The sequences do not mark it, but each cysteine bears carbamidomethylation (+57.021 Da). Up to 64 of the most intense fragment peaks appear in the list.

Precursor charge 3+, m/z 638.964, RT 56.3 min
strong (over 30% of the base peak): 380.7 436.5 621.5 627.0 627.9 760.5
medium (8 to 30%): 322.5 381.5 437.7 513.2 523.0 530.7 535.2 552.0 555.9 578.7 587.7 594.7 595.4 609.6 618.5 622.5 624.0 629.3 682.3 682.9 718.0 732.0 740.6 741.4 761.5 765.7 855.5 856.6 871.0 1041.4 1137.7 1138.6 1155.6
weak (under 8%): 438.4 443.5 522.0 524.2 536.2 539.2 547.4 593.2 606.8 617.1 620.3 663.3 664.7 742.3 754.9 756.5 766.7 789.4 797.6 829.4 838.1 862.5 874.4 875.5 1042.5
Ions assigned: y2 322.5; y3 436.5; y4 535.2; y5 663.3; y6 760.5; y6++ 380.7; y7 874.4; y7++ 437.7; y9++ 530.7; y12++ 718.0; b6 855.5; b8 1041.4; b9 1155.6; b9++ 578.7; b10++ 627.0; b12++ 740.6; b13++ 797.6; b14++ 871.0; y4 iso1 536.2; y6 iso1 761.5; b6 iso1 856.6; b8 iso1 1042.5
Assignment: FDW[+31.9898]FLNADNPQVNFR (85%)
Mods: dioxidation on W3; Chemical formula: C88H119N23O26; Bonds covered: 9 of 14; Observed mass: 1913.870 Da

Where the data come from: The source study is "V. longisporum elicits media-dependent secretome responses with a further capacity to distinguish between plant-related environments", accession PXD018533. The origin of the sample is Verticillium longisporum. Sample conditions: strain: Vl43; material: culture supernatant (exoproteome); medium: simulated xylem medium; time: 4 days in test medium after 4 days pre-culture. The protein sample was treated with trypsin for digestion. Instrument used: LTQ Orbitrap Velos. Fragmentation used: CID. MS2 resolution: low (0.5 m/z tolerance).